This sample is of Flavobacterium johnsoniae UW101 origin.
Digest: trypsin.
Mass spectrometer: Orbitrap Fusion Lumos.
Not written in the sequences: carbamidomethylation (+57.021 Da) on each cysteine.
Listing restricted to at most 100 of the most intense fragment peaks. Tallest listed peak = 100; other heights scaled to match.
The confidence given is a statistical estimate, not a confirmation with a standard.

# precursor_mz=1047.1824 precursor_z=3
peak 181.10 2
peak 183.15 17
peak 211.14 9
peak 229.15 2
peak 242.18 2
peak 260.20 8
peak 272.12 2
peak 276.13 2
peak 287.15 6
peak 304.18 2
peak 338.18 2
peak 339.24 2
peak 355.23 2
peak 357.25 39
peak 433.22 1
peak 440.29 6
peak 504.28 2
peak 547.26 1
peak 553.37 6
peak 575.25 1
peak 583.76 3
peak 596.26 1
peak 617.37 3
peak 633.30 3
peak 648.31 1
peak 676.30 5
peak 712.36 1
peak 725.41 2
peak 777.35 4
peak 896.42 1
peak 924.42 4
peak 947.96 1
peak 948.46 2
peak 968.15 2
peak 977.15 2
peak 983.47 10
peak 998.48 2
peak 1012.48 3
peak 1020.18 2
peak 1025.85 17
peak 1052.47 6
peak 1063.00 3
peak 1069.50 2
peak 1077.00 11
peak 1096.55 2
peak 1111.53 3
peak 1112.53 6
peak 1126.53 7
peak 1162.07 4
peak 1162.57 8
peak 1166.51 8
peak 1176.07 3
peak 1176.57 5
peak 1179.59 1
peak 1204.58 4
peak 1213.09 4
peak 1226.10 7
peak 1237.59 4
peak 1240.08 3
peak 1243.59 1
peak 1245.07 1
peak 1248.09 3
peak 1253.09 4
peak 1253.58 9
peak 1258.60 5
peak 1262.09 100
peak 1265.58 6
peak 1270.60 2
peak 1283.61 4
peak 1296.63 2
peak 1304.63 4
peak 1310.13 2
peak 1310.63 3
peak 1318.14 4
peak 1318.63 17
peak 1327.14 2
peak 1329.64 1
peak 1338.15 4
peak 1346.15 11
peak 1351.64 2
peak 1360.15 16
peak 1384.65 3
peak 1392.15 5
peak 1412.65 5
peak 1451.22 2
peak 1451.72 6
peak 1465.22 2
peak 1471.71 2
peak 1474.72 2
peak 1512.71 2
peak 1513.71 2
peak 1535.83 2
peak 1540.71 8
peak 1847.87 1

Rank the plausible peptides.
FRENETFQNVFQPTREEVVGDLM(ox)PLK, 0.99

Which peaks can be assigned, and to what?
  183.15 int. PL-CO
  211.14 int. PL
  242.18 y2-H2O
  260.20 y2
  272.12 int. VGD
  276.13 int. FQ
  287.15 b2-NH3
  304.18 b2
  339.24 y3-H2O
  357.25 y3
  433.22 b3
  440.29 y4-CH4SO
  504.28 y4
  547.26 b4
  553.37 y5-CH4SO
  575.25 b9-NH3^2
  583.76 b9^2
  617.37 y5
  633.30 b10^2
  648.31 a5
  676.30 b5
  712.36 int. PTREEV
  725.41 y7-CH4SO
  777.35 b6
  896.42 a7
  924.42 b7
  947.96 b15^2
  948.46 b15^2 iso1
  1012.48 b16^2
  1025.85 parent-CH4SO^3
  1052.47 b8
  1077.00 b17^2
  1126.53 b18^2
  1166.51 b9
  1176.07 b19^2
  1176.57 b19^2 iso1
  1204.58 b20^2
  1237.59 a10
  1253.09 b21-H2O^2
  1253.58 b21-NH3^2
  1262.09 b21^2
  1265.58 b10
  1310.13 b22-NH3^2
  1310.63 b22-NH3^2 iso1
  1318.63 b22^2
  1384.65 a11
  1392.15 b23^2
  1412.65 b11
  1512.71 a12
  1513.71 a12 iso1
  1535.83 y14-CH4SO
  1540.71 b12

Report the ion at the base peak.
The ion observed at m/z 1262.09 is b21^2. It represents the first 21 residues (FRENETFQNVFQPTREEVVGD), charge 2+.

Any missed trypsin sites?
2 found, after R2 and R15.

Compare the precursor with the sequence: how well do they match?
Theoretical m/z 1047.1888; mass error -6.1 ppm.

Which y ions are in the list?
y2, y3, y4 and y5.